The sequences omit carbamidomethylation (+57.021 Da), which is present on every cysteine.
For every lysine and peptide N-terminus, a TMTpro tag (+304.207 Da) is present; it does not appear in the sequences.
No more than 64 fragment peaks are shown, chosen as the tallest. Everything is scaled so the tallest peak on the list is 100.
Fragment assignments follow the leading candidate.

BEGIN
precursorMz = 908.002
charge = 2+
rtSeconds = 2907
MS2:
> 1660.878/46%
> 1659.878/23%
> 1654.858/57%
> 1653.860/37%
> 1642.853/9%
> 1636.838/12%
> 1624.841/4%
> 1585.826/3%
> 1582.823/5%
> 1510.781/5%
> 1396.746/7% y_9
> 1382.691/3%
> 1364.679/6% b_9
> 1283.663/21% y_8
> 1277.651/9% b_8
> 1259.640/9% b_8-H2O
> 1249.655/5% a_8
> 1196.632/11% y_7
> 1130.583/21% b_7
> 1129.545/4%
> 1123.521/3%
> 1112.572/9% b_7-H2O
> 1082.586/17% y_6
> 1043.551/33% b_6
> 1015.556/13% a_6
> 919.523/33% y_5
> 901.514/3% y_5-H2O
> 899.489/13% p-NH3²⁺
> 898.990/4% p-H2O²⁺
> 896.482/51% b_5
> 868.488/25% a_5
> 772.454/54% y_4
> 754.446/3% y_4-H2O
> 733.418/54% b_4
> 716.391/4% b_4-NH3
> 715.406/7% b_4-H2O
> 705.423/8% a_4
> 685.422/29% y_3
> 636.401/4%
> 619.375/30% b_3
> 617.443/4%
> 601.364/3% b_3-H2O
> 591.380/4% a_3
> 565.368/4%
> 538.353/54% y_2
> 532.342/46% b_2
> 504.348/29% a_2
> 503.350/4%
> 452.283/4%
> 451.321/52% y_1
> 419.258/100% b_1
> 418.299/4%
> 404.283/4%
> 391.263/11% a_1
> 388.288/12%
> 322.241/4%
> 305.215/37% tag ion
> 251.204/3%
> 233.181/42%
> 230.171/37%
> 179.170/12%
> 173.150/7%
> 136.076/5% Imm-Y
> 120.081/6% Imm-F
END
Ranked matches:
1. NISNYFSFSK | very high, 99%
Mods: only the fixed ones
Theoretical neutral mass: 1813.9860 Da
Explained intensity: 70%
Protein match: Neurobeachin-like protein 2 (NBEAL2, Q6ZNJ1)
Protein positions: 2428-2437
Species: Homo sapiens
Measured neutral mass: 1813.989 Da

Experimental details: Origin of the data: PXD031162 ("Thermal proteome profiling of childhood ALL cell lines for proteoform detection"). Sample species: Homo sapiens. Sample details: material: cells; health: childhood B cell precursor acute lymphoblastic leukemia; extract: soluble protein after heat treatment; fraction: 56. Proteins were proteolysed with trypsin. Fragmentation: HCD; instrument: Q Exactive HF.